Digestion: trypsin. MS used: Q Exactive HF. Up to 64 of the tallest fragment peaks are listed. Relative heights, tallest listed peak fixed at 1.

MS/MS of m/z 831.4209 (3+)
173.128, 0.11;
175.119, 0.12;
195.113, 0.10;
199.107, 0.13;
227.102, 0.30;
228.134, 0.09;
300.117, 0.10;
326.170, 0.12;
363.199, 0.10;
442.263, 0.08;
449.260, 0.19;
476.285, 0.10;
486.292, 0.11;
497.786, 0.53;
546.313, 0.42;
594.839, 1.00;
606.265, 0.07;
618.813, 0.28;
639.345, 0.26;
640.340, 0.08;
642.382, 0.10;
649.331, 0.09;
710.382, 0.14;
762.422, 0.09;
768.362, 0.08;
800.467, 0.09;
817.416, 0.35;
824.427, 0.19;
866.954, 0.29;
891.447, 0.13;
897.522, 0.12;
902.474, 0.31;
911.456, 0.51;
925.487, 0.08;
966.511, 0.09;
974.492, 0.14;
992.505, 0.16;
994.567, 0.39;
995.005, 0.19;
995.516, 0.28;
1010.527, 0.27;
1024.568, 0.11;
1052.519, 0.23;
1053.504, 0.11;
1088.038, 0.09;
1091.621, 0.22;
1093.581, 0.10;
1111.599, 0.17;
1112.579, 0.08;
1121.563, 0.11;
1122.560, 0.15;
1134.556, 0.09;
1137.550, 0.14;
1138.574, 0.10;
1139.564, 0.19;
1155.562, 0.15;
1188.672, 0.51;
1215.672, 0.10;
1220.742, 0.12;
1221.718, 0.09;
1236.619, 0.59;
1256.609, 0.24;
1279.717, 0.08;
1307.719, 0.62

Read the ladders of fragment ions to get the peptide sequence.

The 3+ precursor ion, m/z 831.4209, has neutral mass 2491.241 Da.

y series, reading in from the C-terminus, initial value water plus a proton (19.018):
y1 175.119: +156.101 = R
y3 363.199: +188.080 = a gap that fits G + M, or S + T (order open)
y4 476.285: +113.086 = L/I
y5 639.345: +163.060 = Y
y6 710.382: +71.037 = A
y7 824.427: +114.045 = N
y8 911.456: +87.029 = S
y9 1010.527: +99.071 = V
y10 1139.564: +129.037 = E
y11 1236.619: +97.055 = P
Between the last y ion and the whole peptide (MH+): 1255.63 = an unassigned stretch

b ladder from the N-terminus, baseline proton = 1.007:
b? 649.331: +648.324 = an unassigned stretch
b? 762.422: +113.091 = L/I
b? 891.447: +129.025 = E
b? 992.505: +101.058 = T
b? 1155.562: +163.057 = Y
b? 1256.609: +101.047 = T

Partial sequence: [gap 648.324]LETYTPEVSNAYL[gap 188.080]R. Any L could be I.

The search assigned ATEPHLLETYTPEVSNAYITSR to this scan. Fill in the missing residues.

- ATEPHL: calculated 648.323, observed 648.324
- TS: calculated 188.080, observed 188.080
The whole peptide comes to 2491.223 Da, against 2491.241 measured.

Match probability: 90%
Labelled peaks: [(175.119, "y_1+"), (326.170, "internal-PEV"), (363.199, "y_3+"), (476.285, "y_4+"), (618.813, "y_11++"), (639.345, "y_5+"), (649.331, "b_6+"), (710.382, "y_6+"), (762.422, "b_7+"), (824.427, "y_7+"), (891.447, "b_8+"), (911.456, "y_8+"), (974.492, "b_9-H2O+"), (992.505, "b_9+"), (1010.527, "y_9+"), (1121.563, "y_10-H2O+"), (1137.550, "b_10-H2O+"), (1139.564, "y_10+"), (1155.562, "b_10+"), (1236.619, "y_11+"), (1256.609, "b_11+")]